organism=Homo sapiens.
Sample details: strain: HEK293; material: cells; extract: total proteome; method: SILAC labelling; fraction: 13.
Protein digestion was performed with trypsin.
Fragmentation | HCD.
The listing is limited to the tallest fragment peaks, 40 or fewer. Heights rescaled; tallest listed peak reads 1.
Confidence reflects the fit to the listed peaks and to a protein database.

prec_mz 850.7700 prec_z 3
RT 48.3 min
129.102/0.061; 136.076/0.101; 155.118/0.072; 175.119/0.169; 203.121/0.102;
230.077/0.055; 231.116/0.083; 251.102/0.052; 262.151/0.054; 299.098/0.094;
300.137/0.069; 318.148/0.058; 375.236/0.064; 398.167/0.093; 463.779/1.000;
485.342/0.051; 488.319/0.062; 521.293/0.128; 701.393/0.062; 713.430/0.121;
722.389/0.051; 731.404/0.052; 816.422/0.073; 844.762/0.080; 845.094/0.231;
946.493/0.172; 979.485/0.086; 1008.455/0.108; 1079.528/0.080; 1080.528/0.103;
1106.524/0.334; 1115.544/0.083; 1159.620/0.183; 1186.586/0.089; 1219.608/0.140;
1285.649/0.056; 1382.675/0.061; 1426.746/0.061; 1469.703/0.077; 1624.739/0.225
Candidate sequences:
1. RAYETMAGAGVPFSAN(+0.98)GRPLASGIR | high
Modified residues: deamidation on N16 | Calculated mass: 2549.2809 Da | Protein match: Metastasis-associated protein MTA2 (MTA2, O94776) | Location: 560-584 | Observed mass: 2549.288 Da
Fragment assignments:
mz,ion
175.119,y1
713.430,y7
463.779,y9 2+
521.293,y10 2+
722.389,y14 2+
1008.455,b10
1624.739,b16
1426.746,y14-NH3
844.762,precursor-H2O 3+
845.094,precursor-NH3 3+
136.076,immonium Y